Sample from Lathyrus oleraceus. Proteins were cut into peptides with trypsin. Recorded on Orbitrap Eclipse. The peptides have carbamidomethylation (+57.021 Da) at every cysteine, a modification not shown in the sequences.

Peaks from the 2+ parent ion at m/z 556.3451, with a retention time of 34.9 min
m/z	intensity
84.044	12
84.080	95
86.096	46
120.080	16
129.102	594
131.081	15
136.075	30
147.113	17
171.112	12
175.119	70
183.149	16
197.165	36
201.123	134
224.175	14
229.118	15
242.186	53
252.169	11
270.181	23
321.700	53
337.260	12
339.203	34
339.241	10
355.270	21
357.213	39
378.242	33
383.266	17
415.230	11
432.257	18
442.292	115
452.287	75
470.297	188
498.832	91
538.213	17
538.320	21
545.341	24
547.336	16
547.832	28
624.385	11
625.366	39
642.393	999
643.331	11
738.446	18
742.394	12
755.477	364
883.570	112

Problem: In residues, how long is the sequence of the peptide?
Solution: 9 amino acid residues.

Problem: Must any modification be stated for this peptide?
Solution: No.

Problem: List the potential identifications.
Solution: DLKLPLKER (prob. 0.99)

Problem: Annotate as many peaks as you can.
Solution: y1 175.119, y3 432.257, y4 545.341, y5 642.393, y5++ 321.700, y6 755.477, y6++ 378.242, y7 883.570, y7++ 442.292, y8++ 498.832, b2 229.118, b3 357.213, b4 470.297, y3-NH3 415.230, y5-H2O 624.385, y5-NH3 625.366, y6-NH3 738.446, b3-H2O 339.203, b4-H2O 452.287, a2 201.123, p-H2O++ 547.336, p-NH3++ 547.832, int. LK 242.186, int. KLP 339.241, int. LKL 355.270, immonium E-H2O 84.044, immonium K-NH3 84.080, immonium L/I 86.096

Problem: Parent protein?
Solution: 16 kDa subunit of oxygen evolving system of photosystem II (psbQ, Q7Y1T5, Pisum sativum), residues 114 to 122.

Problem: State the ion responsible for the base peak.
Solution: m/z 642.393 is identified as y5, representing the last 5 residues (PLKER), charge 1+.